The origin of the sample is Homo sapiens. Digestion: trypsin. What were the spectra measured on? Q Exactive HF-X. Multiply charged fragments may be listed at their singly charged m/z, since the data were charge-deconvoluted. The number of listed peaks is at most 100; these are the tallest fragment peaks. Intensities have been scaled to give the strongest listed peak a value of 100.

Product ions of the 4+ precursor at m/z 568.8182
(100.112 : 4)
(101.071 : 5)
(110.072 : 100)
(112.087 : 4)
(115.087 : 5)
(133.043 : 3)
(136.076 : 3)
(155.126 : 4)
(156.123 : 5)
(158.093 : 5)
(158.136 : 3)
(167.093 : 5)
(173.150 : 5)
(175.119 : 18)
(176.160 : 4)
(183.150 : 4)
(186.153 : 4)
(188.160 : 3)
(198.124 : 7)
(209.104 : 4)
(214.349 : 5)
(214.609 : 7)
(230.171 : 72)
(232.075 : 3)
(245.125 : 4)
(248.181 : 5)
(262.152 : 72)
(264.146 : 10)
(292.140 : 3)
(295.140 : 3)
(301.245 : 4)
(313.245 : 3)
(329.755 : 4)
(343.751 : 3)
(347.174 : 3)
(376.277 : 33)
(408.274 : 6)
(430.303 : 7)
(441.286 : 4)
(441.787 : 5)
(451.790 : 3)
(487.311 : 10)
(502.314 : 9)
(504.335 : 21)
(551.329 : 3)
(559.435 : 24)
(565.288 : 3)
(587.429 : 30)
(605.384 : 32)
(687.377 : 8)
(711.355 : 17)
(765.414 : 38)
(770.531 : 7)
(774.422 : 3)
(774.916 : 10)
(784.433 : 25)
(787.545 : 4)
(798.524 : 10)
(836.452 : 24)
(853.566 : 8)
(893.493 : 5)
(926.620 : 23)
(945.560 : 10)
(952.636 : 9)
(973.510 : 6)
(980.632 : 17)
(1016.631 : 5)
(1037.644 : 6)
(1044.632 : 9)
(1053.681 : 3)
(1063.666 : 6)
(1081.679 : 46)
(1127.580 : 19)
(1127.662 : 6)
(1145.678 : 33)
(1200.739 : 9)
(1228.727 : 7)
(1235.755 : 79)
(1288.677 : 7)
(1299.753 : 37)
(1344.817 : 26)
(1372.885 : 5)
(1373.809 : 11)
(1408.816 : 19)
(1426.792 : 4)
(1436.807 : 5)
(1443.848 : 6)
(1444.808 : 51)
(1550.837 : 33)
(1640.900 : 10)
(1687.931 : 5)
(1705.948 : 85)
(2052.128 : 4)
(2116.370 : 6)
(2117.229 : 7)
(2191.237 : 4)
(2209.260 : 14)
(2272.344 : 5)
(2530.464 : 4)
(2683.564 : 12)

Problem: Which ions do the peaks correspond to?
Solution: 101.07 [immonium Q] | 110.07 [immonium H] | 133.04 [immonium C(cam)] | 230.17 [intact tag] | 292.14 [internal PGH] | 376.28 [y1+] | 487.31 [y2-NH3+] | 504.34 [y2+] | 559.44 [a1+] | 587.43 [b1+] | 605.38 [y3+] | 765.41 [y4+] | 770.53 [a3+] | 798.52 [b3+] | 836.45 [y5+] | 945.56 [b4+] | 973.51 [y6+] | 980.63 [b5-CH4SO+] | 1016.63 [a5+] | 1044.63 [b5+] | 1081.68 [b6-CH4SO+] | 1127.58 [y8+] | 1127.66 [b6-H2O+] | 1145.68 [b6+] | 1235.76 [b8-CH4SO+] | 1299.75 [b8+] | 1408.82 [a9+] | 1436.81 [b9+] | 1443.85 [b10-CH4SO+]

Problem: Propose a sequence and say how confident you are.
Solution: [TMT6plex]-K[TMT6plex]PNM[Oxidation]VTPGHAC[Carbamidomethyl]TQK[TMT6plex]
Posterior probability: 99%

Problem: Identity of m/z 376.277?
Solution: That peak, m/z 376.277, is y1+: the last residue (K), charge 1+.

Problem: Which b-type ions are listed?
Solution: b1, b3, b4, b5, b6, b8 and b9.